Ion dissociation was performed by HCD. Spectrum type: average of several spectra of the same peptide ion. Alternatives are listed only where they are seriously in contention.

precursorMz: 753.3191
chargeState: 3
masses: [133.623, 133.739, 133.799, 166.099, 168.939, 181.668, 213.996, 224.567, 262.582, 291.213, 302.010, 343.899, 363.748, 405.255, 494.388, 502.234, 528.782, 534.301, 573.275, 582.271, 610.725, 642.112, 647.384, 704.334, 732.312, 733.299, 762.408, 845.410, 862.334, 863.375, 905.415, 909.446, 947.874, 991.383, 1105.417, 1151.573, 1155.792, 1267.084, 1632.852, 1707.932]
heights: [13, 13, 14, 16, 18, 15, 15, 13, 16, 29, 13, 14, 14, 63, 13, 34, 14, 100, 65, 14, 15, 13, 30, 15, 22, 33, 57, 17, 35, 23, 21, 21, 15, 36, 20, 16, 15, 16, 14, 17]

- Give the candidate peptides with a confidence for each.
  {"[iTRAQ4plex]-DQNAC[Carbamidomethyl]EENDEM[Oxidation]DIENK[iTRAQ4plex]": "99%"}

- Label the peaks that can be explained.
  * 291.21 = y1
* 405.26 = y2
* 502.23 = b3
* 534.30 = y3
* 573.28 = b4
* 647.38 = y4
* 733.30 = b5
* 762.41 = y5
* 862.33 = b6
* 909.45 = y6
* 991.38 = b7
* 1105.42 = b8